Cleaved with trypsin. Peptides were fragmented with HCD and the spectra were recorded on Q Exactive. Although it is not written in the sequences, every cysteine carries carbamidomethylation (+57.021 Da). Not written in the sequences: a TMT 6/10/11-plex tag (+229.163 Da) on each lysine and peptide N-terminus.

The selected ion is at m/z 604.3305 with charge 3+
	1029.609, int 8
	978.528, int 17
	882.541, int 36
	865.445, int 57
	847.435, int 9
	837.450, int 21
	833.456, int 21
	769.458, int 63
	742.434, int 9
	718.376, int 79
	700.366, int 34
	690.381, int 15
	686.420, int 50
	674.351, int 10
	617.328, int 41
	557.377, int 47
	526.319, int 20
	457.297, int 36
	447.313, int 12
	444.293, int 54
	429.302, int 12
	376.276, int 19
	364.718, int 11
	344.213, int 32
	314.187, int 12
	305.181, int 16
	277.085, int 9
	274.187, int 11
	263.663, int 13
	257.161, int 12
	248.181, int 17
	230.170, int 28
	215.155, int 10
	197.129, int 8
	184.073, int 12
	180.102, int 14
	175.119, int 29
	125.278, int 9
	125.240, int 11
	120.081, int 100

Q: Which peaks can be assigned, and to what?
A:
175.119,y1 +R
274.187,y2 +V
444.293,y4 +GI
557.377,y5 +I
686.420,y6 +E
833.456,y7 +M[+15.9949]
344.213,b1 +N
457.297,b2 +I
617.328,b3 +C
718.376,b4 +T
865.445,b5 +F
978.528,b6 +L
257.161,y2-NH3
769.458,y7-CH4SO
882.541,y8-CH4SO
1029.609,y9-CH4SO
700.366,b4-H2O
847.435,b5-H2O
429.302,a2
690.381,a4
837.450,a5
277.085,int. M[+15.9949]E
120.081,Imm-F
230.170,intact tag

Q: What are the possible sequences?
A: {"NICTFLM[+15.9949]EIGIVR": "99%"}